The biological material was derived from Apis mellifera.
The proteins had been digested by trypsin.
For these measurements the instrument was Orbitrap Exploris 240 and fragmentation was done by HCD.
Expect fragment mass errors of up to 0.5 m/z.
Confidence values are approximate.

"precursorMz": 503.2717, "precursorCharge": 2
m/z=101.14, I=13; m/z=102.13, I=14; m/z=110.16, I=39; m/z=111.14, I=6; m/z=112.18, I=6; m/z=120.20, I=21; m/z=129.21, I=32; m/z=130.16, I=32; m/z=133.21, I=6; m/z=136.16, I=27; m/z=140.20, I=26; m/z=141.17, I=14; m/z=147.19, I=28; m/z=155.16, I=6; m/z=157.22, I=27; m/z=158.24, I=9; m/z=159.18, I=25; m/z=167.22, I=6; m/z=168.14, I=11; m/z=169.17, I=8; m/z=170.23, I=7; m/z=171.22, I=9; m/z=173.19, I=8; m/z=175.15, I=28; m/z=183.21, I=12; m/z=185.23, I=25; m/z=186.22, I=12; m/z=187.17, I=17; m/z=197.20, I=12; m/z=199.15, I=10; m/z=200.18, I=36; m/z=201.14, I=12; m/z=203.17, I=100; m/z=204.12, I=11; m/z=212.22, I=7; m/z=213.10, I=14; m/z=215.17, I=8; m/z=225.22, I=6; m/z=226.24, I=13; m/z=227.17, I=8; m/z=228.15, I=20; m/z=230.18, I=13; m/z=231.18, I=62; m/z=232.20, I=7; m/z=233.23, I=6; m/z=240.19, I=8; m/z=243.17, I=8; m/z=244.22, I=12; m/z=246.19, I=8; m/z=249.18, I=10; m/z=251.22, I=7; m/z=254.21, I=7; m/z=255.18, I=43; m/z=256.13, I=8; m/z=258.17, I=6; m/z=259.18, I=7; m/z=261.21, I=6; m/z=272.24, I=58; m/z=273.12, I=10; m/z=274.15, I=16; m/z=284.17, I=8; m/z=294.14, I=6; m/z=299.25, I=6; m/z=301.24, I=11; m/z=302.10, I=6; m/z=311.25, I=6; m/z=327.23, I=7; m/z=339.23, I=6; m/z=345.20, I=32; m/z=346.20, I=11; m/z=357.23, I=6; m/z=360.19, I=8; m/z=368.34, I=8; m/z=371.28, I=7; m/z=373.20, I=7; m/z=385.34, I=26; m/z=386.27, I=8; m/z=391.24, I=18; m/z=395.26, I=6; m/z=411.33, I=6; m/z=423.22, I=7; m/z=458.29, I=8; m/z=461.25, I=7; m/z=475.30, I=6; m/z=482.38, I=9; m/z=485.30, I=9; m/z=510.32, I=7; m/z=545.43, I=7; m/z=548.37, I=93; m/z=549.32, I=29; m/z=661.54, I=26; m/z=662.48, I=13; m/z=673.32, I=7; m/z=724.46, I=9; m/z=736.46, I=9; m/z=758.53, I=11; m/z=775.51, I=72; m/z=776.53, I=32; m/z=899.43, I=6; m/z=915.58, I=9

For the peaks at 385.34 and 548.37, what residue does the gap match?
Gap of 163.03 observed, consistent with residue mass 163.06 for tyrosine (Y).

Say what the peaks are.
136.16 is immonium Y, 157.22 is y1-H2O, 175.15 is y1, 203.17 is a2, 213.10 is b2-H2O, 231.18 is b2, 254.21 is y2-H2O, 255.18 is y2-NH3, 272.24 is y2, 327.23 is b3-H2O, 345.20 is b3, 368.34 is y3-NH3, 385.34 is y3, 386.27 is y3 M+1, 458.29 is b4, 548.37 is y4, 549.32 is y4 M+1, 661.54 is y5, 662.48 is y5 M+1, 758.53 is y6-NH3, 775.51 is y6, 776.53 is y6 M+1

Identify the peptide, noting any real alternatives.
* TENIYIPR (prob. 99%)

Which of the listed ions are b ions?
b2, b3 and b4.